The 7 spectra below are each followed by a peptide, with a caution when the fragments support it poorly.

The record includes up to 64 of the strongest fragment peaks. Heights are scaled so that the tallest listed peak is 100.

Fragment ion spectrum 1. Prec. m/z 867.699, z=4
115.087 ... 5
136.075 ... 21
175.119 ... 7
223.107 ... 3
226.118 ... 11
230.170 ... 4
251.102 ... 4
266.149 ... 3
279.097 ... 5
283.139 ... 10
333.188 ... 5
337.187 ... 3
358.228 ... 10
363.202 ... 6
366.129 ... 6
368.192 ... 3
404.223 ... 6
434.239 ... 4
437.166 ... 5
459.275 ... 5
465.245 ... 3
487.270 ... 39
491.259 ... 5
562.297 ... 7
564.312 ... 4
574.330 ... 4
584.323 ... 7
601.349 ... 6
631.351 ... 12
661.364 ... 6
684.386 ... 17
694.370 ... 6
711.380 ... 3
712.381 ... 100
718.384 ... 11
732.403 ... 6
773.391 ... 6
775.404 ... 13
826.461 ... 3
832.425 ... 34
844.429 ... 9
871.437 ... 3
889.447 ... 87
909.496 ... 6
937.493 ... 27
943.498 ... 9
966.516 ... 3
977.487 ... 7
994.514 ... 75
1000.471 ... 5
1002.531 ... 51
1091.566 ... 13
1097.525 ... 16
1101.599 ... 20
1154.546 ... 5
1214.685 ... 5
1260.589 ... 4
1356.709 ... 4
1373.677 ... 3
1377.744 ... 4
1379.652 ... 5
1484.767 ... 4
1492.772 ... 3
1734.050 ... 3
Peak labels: 175.12 [y1 +R] | 333.19 [y3 +SA] | 404.22 [y4 +A] | 574.33 [y6 +GL] | 631.35 [y7 +G] | 718.38 [y8 +S] | 775.40 [y9 +G] | 832.43 [y10 +G] | 889.45 [y11 +G] | 1002.53 [y12 +I] | 1101.60 [y13 +V] | 1214.69 [y14 +L] | 1377.74 [y15 +Y] | 1492.77 [y16 +D] | 358.23 [b1 +[+229.1629]-Q] | 487.27 [b2 +E] | 584.32 [b3 +P] | 712.38 [b4 +Q] | 937.49 [b6 +PQ] | 994.51 [b7 +G] | 1091.57 [b8 +P] | 1356.71 [b11 +PPA] | 1484.77 [b13 +AG] | 871.44 [y11-H2O] | 694.37 [b4-H2O] | 977.49 [b7-NH3] | 459.28 [a2] | 684.39 [a4] | 909.50 [a6] | 966.52 [a7] | 223.11 [int SY-CO] | 226.12 [int PQ] | 251.10 [int SY] | 266.15 [int PPA] | 279.10 [int YD] | 283.14 [int PQG] | 337.19 [int PPAA] | 363.20 [int PPPA] | 366.13 [int SYD] | 368.19 [int PAAGA] | 434.24 [int PPPAA] | 437.17 [int ASYD] | 465.25 [int PPAAGA] | 491.26 [int PPPAAG] | 136.08 [immonium Y] | 230.17 [tag ion]
Putative IDs:
#1 [+229.1629]-QEPQPQGPPPAAGAVASYDYLVIGGGSGGLASAR	99%
PTMs: a TMT 6/10/11-plex tag on the N-terminus | Calculated mass: 3466.7684 Da | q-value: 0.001 | Protein match: Glutathione reductase, mitochondrial (GSR, P00390) | Residues whose order the peaks leave open: P5-Q6, P9-A11, A12-G13, A14-Y18, G29-L30, S32-A33

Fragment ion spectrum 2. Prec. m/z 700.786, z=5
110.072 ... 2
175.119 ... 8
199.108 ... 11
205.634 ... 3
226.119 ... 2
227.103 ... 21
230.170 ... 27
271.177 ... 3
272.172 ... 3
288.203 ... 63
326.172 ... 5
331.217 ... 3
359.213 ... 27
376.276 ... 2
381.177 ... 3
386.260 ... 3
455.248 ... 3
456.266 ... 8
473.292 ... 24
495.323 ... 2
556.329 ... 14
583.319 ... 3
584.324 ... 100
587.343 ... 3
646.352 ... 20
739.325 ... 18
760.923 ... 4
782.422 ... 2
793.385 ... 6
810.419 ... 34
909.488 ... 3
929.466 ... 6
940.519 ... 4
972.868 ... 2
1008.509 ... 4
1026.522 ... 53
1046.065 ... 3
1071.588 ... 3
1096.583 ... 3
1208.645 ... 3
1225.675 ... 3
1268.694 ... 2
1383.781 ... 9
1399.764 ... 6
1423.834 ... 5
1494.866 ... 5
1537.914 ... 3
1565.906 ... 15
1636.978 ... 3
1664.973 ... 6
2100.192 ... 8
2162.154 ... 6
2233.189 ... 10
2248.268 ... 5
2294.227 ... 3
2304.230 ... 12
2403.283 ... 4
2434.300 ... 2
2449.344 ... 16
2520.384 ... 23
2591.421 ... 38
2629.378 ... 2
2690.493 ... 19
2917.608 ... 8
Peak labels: 175.12 [y1 +R] | 288.20 [y2 +L] | 646.35 [y6] | 929.47 [y9 +PAD] | 1026.52 [y10 +P] | 1383.78 [y11 +K[+229.1629]] | 760.92 [y12++ +H] | 2449.34 [y18] | 2520.38 [y19 +A] | 2591.42 [y20 +A] | 2690.49 [y21 +V] | 940.52 [y22+++ +E] | 972.87 [y23+++ +P] | 359.21 [b1 +[+229.1629]-E] | 456.27 [b2 +P] | 584.32 [b3 +Q] | 810.42 [b5 +PE] | 909.49 [b6 +V] | 271.18 [y2-NH3] | 1008.51 [y10-H2O] | 331.22 [a1] | 556.33 [a3] | 782.42 [a5] | 199.11 [int PE-CO] | 226.12 [int PQ] | 227.10 [int PE] | 326.17 [int PEV] | 381.18 [int PPAD] | 495.32 [int HK[+229.1629]] | 110.07 [immonium H] | 230.17 [tag ion]
Putative IDs:
#1 [+229.1629]-EPQPEVAAAEEEK[+229.1629]LHK[+229.1629]PPADSGVDLR	99%
PTMs: a TMT 6/10/11-plex tag on the N-terminus, a TMT 6/10/11-plex tag on K13 and a TMT 6/10/11-plex tag on K16 | Calculated mass: 3498.8927 Da | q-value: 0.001 | Protein match: Monocarboxylate transporter 4 (SLC16A3, O15427) | Residues whose order the peaks leave open: A9-L14, P18-D20, S21-D24

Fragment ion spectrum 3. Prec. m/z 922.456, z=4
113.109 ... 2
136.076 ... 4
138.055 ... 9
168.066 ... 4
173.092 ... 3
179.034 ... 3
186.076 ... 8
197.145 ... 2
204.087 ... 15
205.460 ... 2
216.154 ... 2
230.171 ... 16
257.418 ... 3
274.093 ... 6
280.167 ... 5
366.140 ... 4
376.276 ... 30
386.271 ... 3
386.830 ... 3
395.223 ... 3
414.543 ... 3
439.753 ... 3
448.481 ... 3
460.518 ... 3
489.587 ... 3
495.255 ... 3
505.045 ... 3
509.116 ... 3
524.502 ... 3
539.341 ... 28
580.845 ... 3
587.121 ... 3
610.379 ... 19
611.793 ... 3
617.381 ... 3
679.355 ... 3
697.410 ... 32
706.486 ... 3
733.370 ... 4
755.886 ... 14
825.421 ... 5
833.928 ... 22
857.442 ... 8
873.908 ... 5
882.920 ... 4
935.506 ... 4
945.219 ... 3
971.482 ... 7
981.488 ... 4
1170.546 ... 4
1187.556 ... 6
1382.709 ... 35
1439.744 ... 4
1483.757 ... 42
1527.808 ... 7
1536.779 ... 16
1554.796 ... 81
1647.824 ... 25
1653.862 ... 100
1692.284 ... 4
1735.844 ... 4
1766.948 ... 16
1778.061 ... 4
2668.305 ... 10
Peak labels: 376.28 [y1 +K[+229.1629]] | 539.34 [y2 +Y] | 610.38 [y3 +A] | 697.41 [y4 +S] | 857.44 [y5 +C[+57.0215]] | 971.48 [y6 +N] | 1187.56 [y8 +SE] | 386.27 [b1 +[+229.1629]-R] | 1382.71 [b10] | 1483.76 [b11 +T] | 1554.80 [b12 +A] | 1653.86 [b13 +V] | 1766.95 [b14 +L] | 733.37 [b11-H2O++] | 1536.78 [b12-H2O] | 173.09 [int TA] | 136.08 [immonium Y] | 230.17 [tag ion]
Putative IDs:
#1 [+229.1629]-RPEFFTFGGNTAVLTPLS[+79.9663]PSASENC[+57.0215]SAYK[+229.1629]	55%
#2 [+229.1629]-RPEFFTFGGNTAVLT[+79.9663]PLSPSASENC[+57.0215]SAYK[+229.1629]	25%
#3 [+229.1629]-RPEFFTFGGNTAVLTPLSPS[+79.9663]ASENC[+57.0215]SAYK[+229.1629]	10%
Positional isomers that this scan does not fully resolve.
Protein match: Trafficking protein particle complex subunit 8 (TRAPPC8, Q9Y2L5)

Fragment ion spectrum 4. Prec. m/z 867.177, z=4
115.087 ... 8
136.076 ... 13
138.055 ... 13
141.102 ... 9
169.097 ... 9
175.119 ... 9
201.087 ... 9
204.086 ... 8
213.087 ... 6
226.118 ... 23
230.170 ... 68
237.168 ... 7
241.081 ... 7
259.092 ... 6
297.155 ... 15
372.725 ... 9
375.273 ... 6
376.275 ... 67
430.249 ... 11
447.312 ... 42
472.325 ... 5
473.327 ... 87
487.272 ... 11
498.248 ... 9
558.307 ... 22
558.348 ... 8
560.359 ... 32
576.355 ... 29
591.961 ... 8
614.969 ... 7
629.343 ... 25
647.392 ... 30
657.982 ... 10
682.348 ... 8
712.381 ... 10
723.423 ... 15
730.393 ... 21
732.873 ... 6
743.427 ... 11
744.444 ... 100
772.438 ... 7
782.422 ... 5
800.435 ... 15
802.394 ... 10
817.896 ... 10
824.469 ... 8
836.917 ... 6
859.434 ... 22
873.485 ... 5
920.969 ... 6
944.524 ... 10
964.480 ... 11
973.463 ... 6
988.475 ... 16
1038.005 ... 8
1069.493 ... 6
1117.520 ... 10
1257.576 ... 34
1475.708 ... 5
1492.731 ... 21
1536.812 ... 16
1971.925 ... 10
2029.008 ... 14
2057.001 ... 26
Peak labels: 376.28 [y1 +K[+229.1629]] | 447.31 [y2 +A] | 576.36 [y3 +E] | 647.39 [y4 +A] | 744.44 [y5 +P] | 372.73 [y5++] | 873.49 [y6 +E] | 944.52 [y7 +A] | 430.25 [b2 +[+229.1629]-AE] | 487.27 [b3 +G] | 558.31 [b4 +A] | 629.34 [b5 +A] | 730.39 [b6 +T] | 859.43 [b7 +E] | 988.48 [b8 +E] | 1117.52 [b9 +E] | 558.35 [y3-H2O] | 712.38 [b6-H2O] | 1257.58 [b11-H3PO4] | 920.97 [b14-H3PO4++] | 964.48 [b15-H3PO4++] | 2057.00 [b16-H3PO4] | 141.10 [int PA-CO] | 169.10 [int PA] | 201.09 [int AE] | 226.12 [int PQ] | 241.08 [int EE-H2O] | 259.09 [int EE] | 297.16 [int PQA] | 800.44 [int PK[+229.1629]ESE] | 230.17 [tag ion]
Putative IDs:
#1 [+229.1629]-AEGAATEEEGT[+79.9663]PK[+229.1629]ESEPQAAAEPAEAK[+229.1629]	98%
PTMs: a TMT 6/10/11-plex tag on the N-terminus, phosphorylation on T11, a TMT 6/10/11-plex tag on K13 and a TMT 6/10/11-plex tag on K27 | Calculated mass: 3464.6805 Da | Protein match: Brain acid soluble protein 1 (BASP1, P80723) | Residues whose order the peaks leave open: A1-E2, G10-A20

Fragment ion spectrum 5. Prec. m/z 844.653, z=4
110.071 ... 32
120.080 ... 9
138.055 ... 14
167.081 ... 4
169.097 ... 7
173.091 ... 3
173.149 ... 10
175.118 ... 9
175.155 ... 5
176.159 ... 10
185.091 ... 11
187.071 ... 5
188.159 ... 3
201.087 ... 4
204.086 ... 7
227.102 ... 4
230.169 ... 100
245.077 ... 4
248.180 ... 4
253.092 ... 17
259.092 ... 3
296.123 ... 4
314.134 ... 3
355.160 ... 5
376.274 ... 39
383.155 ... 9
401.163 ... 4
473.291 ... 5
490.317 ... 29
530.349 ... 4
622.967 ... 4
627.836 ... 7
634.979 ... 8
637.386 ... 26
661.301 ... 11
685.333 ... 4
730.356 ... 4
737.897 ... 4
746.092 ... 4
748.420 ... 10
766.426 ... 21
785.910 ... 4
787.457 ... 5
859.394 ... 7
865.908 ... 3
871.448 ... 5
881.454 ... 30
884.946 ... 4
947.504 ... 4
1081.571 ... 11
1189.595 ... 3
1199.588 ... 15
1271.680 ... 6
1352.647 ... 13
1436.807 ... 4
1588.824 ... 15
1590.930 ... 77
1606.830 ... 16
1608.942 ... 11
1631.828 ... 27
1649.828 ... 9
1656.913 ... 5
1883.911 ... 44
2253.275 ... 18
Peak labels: 376.27 [y1 +K[+229.1629]] | 490.32 [y2 +N] | 637.39 [y3 +F] | 766.43 [y4 +E] | 881.45 [y5 +D] | 1081.57 [y7 +SI] | 1352.65 [b7] | 661.30 [b12+++] | 473.29 [y2-NH3] | 748.42 [y4-H2O] | 685.33 [b4-H3PO4] | 627.84 [b7-H3PO4++] | 1631.83 [b10-H3PO4] | 884.95 [b11-H3PO4++] | 1883.91 [b12-H3PO4] | 167.08 [int PS-H2O] | 185.09 [int PS] | 227.10 [int EP] | 245.08 [int DE] | 253.09 [int HD] | 259.09 [int EE] | 296.12 [int PSE-H2O] | 314.13 [int PSE] | 401.16 [int PSES] | 947.50 [int PK[+229.1629]DTFE] | 110.07 [immonium H] | 120.08 [immonium F] | 230.17 [tag ion]
Putative IDs:
#1 [+229.1629]-S[+79.9663]QEEPK[+229.1629]DTFEHDPSESIDEFNK[+229.1629]	99%
PTMs: a TMT 6/10/11-plex tag on the N-terminus, phosphorylation on S1, a TMT 6/10/11-plex tag on K6 and a TMT 6/10/11-plex tag on K22 | Calculated mass: 3374.5800 Da | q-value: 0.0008 | Protein match: Bcl-2-associated transcription factor 1 (BCLAF1, Q9NYF8) | Residues whose order the peaks leave open: S1-D7, T8-D12, P13-E15, S16-I17

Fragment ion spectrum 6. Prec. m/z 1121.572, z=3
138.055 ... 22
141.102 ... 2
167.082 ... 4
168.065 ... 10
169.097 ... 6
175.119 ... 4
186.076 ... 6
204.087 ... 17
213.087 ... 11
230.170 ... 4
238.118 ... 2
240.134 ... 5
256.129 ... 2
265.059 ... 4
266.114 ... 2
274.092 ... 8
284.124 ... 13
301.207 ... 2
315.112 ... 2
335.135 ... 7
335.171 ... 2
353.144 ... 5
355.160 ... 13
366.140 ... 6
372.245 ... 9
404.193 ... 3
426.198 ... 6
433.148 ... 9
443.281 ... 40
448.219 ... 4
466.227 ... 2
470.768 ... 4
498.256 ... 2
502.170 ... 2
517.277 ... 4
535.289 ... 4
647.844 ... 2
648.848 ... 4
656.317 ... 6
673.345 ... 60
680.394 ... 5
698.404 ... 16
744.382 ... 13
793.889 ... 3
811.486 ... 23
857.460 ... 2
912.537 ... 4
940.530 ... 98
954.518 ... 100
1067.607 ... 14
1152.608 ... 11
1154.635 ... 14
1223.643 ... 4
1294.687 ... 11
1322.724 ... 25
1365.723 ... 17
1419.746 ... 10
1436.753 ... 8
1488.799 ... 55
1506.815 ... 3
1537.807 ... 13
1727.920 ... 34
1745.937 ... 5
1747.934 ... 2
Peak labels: 175.12 [y1 +R] | 673.35 [y6] | 744.38 [y7 +A] | 857.46 [y8 +L] | 954.52 [y9 +P] | 1067.61 [y10 +L] | 1154.64 [y11 +S] | 1322.72 [y13 +PA] | 793.89 [y15++ +PS[+79.9663]] | 301.21 [b1 +[+229.1629]-A] | 372.25 [b2 +A] | 443.28 [b3 +A] | 698.40 [b6 +PGT] | 811.49 [b7 +L] | 940.53 [b8 +E] | 1152.61 [b10 +PD] | 1223.64 [b11 +A] | 1294.69 [b12 +A] | 1365.72 [b13 +A] | 1436.75 [b14 +A] | 1537.81 [b15 +T] | 656.32 [y6-NH3] | 1488.80 [y15-H3PO4] | 1727.92 [y18-H3PO4] | 680.39 [b6-H2O] | 912.54 [a8] | 141.10 [int AP-CO] | 169.10 [int AP] | 213.09 [int PD] | 238.12 [int PGT-H2O] | 240.13 [int AAP] | 256.13 [int PGT] | 265.06 [int PS[+79.9663]] | 284.12 [int PDA] | 315.11 [int PGC[+57.0215]] | 355.16 [int PDAA] | 426.20 [int PDAAA] | 433.15 [int APS[+79.9663]P] | 498.26 [int PGTLE] | 230.17 [tag ion]
Putative IDs:
#1 [+229.1629]-AAAPGTLEPDAAAATPAAPS[+79.9663]PASLPLAPGC[+57.0215]ALR	99%
PTMs: a TMT 6/10/11-plex tag on the N-terminus, phosphorylation on S20 and carbamidomethylation on C30 | Calculated mass: 3361.6944 Da | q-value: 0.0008 | Protein match: Refilin-B (RFLNB, Q8N5W9) | Residues whose order the peaks leave open: P4-T6, P9-D10, P16-A18, P19-S20, P21-A22, P28-L32

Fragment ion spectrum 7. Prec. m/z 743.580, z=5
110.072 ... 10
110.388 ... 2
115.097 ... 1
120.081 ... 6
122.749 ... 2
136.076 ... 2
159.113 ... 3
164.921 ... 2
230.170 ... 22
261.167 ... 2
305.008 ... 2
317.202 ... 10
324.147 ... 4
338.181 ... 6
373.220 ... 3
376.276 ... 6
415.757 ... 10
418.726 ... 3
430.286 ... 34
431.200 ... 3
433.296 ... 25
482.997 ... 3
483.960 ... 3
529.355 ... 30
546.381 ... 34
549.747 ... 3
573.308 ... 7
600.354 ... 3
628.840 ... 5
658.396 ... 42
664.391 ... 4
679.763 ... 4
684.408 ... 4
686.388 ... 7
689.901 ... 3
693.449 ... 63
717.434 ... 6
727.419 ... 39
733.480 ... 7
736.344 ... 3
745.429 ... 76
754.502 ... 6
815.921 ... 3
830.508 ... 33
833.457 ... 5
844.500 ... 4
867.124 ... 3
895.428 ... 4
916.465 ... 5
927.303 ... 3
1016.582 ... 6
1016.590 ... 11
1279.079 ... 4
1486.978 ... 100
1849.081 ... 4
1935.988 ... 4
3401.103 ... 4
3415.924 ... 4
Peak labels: 376.28 [y1 +K[+229.1629]] | 433.30 [y2 +G] | 546.38 [y3 +L] | 693.45 [y4 +F] | 830.51 [y5 +H] | 415.76 [y5++] | 1016.59 [y6 +W] | 815.92 [y11++] | 916.47 [y13++ +SN] | 317.20 [b1 +[+229.1629]-S] | 430.29 [b2 +L] | 529.36 [b3 +V] | 658.40 [b4 +E] | 745.43 [b5 +S] | 844.50 [b6 +V] | 727.42 [b5-H2O] | 717.43 [a5] | 324.15 [int WH] | 110.07 [immonium H] | 120.08 [immonium F] | 230.17 [tag ion]
Putative IDs:
#1 [+229.1629]-SLVESVSSS[+79.9663]PNK[+229.1629]ESNEEEQVWHFLGK[+229.1629]	55%
#2 [+229.1629]-SLVESVS[+79.9663]SSPNK[+229.1629]ESNEEEQVWHFLGK[+229.1629]	25%
#3 [+229.1629]-SLVESVSS[+79.9663]SPNK[+229.1629]ESNEEEQVWHFLGK[+229.1629]	15%
Positional isomers that this scan does not fully resolve.
Protein match: Inorganic pyrophosphatase 2, mitochondrial (PPA2, Q9H2U2)

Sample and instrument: Species: Homo sapiens. Protease used: trypsin. Note that the instrument was Q Exactive. Charge deconvolution was applied to those fragments whose charge was readable.